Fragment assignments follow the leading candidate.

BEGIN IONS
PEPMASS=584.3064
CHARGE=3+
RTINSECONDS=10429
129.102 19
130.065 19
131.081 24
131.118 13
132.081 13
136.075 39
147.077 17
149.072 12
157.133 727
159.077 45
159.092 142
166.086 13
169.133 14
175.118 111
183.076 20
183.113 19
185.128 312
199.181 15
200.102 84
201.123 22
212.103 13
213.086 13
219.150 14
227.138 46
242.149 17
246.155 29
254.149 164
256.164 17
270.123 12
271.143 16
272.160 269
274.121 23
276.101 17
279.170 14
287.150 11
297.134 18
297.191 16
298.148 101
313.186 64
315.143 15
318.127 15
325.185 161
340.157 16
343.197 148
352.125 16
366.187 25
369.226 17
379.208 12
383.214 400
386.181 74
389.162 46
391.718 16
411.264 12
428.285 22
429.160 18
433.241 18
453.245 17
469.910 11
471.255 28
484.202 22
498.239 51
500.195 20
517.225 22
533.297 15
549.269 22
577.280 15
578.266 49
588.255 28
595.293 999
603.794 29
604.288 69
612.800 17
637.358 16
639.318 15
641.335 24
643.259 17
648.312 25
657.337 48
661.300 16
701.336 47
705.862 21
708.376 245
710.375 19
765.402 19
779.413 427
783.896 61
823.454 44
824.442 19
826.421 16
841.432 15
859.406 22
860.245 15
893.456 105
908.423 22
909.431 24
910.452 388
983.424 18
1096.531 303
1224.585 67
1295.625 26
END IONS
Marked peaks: 131.081 is int SA-CO, 157.133 is a2, 159.077 is int SA, 159.092 is imm(W), 175.118 is y1, 183.113 is int LS-H2O, 185.128 is b2, 200.102 is int AQ, 201.123 is int LS, 213.086 is int PD, 246.155 is y2, 254.149 is b3-H2O, 256.164 is int AIA, 272.160 is b3, 287.150 is int QW-CO, 298.148 is y5 2+, 313.186 is int IAQ, 315.143 is int QW, 318.127 is int WM, 325.185 is b4-H2O, 343.197 is b4, 366.187 is y3-NH3, 383.214 is y3, 386.181 is int AQW, 389.162 is int WMA, 498.239 is y4, 577.280 is y5-H2O, 578.266 is y5-NH3, 595.293 is y5, 603.794 is y10-H2O 2+, 604.288 is y10-NH3 2+, 612.800 is y10 2+, 639.318 is y11-H2O 2+, 648.312 is y11 2+, 708.376 is y6, 779.413 is y7, 783.896 is y14 2+, 910.452 is y8, 1096.531 is y9, 1224.585 is y10, 1295.625 is y11
Rank 1: ALSAIAQWMAIPDHAR
Certainty: high
PTMs: none
Elemental formula: C78H123N23O21S
Monoisotopic mass: 1749.8985 Da
Backbone bonds with an ion: 14 of 15
From protein: Enoyl-CoA delta isomerase 1, mitochondrial (ECI1, P42126)
Species: Homo sapiens
Observed mass: 1749.897 Da

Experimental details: The origin of the sample is Homo sapiens. Fragmentation was done with HCD.